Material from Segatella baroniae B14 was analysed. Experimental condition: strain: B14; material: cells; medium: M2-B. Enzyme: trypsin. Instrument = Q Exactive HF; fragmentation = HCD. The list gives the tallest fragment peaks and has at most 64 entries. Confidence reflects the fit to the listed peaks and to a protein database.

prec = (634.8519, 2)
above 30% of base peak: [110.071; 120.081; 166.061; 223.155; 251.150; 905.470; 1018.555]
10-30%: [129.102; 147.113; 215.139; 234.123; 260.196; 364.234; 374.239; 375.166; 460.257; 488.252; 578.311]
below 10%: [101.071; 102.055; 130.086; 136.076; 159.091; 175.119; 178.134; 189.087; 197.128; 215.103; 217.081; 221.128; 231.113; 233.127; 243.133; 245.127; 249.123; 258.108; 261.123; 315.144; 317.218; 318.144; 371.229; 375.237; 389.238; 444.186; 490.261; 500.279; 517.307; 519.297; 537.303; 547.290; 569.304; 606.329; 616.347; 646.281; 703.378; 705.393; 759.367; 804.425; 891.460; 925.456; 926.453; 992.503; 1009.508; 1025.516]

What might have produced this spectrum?
IHITTWQELK
Certainty: confident

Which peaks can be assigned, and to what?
{"147.113": "y1", "260.196": "y2", "389.238": "y3", "703.378": "y5", "804.425": "y6", "905.470": "y7", "1018.555": "y8", "578.311": "y9++", "251.150": "b2", "364.234": "b3", "1009.508": "b8", "129.102": "y1-H2O", "130.086": "y1-NH3", "371.229": "y3-H2O", "569.304": "y9-H2O++", "223.155": "a2", "197.128": "internal IT-H2O", "215.139": "internal IT", "243.133": "internal EL", "258.108": "internal QE", "315.144": "internal WQ", "444.186": "internal WQE", "101.071": "Imm-Q", "102.055": "Imm-E", "110.071": "Imm-H", "159.091": "Imm-W"}
Likely interfering peptide: GAFTGEVSAAMVK (2+, m/z 634.32): y5 519.297, y6 606.329, y7 705.393, y9 891.460, y10 992.503